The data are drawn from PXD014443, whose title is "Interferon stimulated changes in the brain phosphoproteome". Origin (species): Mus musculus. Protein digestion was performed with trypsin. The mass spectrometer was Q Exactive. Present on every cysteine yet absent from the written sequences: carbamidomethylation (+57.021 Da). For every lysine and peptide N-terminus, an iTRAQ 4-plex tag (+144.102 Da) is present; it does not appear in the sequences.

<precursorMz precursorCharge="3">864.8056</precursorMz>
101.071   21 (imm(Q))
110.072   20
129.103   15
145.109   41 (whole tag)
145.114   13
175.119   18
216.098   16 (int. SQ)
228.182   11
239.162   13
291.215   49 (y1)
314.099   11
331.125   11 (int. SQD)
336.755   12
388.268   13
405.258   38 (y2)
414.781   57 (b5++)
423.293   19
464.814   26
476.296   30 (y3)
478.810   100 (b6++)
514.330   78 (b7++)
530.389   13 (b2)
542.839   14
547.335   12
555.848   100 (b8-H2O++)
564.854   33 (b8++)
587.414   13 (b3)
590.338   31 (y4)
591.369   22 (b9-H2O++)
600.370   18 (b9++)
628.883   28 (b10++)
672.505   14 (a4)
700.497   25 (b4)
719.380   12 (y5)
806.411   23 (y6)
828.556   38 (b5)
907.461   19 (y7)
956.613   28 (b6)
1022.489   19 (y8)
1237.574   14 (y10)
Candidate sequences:
#1 IKGIQQATAGVSQDTSENANK [high]
Modified residues: only the fixed ones | Elemental formula: C100[13C]9H186N31[15N]3O38 | Calculated mass: 2591.3880 Da | Explained intensity: 82% | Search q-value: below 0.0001 | Taxon: Mus musculus | Measured neutral mass: 2591.395 Da | Order taken from the database: I1-K2, S12-Q13